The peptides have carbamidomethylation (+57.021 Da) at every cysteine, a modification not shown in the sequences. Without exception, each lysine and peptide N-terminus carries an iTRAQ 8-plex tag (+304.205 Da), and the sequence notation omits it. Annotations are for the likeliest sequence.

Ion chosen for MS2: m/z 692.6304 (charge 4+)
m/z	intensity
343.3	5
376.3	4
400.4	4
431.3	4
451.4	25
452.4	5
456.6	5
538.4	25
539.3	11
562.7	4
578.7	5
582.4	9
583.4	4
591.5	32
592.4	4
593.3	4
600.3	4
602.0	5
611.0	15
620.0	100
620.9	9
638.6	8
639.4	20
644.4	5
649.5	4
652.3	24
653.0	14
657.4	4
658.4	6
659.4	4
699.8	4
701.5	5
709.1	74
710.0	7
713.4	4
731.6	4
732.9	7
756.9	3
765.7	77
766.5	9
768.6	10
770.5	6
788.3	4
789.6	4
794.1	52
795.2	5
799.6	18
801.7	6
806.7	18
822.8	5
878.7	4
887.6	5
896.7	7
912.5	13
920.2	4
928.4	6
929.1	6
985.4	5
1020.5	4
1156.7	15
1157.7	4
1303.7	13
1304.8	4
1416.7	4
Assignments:
- 451.4: y1 +K
- 538.4: y2 +S
- 639.4: y3 +T
- 768.6: y4 +E
- 896.7: y5 +Q
- 591.5: y8²⁺ +GEV
- 620.0: y9²⁺ +G
- 732.9: y11²⁺ +LL
- 806.7: y12²⁺ +F
- 376.3: b1 +A
- 799.6: b4 +YFI
- 912.5: b5 +L
- 1156.7: b7 +DE
- 1303.7: b8 +F
- 652.3: b8²⁺
- 1416.7: b9 +L
- 709.1: b9²⁺
- 765.7: b10²⁺ +L
- 794.1: b11²⁺ +G
- 611.0: y9-H2O²⁺
- 658.4: a3
- 452.4: y1 iso1
- 1157.7: b7 iso1
- 1304.8: b8 iso1
Proposed peptides: {"AYFILDEFLLGGEVQETSK": "very strong, 99%"}
Mods: only the fixed ones | Calculated mass: 2766.4941 Da | Explained intensity: 73% | Protein match: AP complex subunit sigma (Ap1s2, A0A8I5ZVG9) | Observed mass: 2766.492 Da

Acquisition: Organism(s): Rattus rattus. Sample conditions: material: INS-1E insulinoma cells; strain: INS-1E. Digestion was done with trypsin. Mass spectrometer LTQ Orbitrap Velos, fragmentation CID. Fragment masses are of low resolution, good to about 0.5 m/z.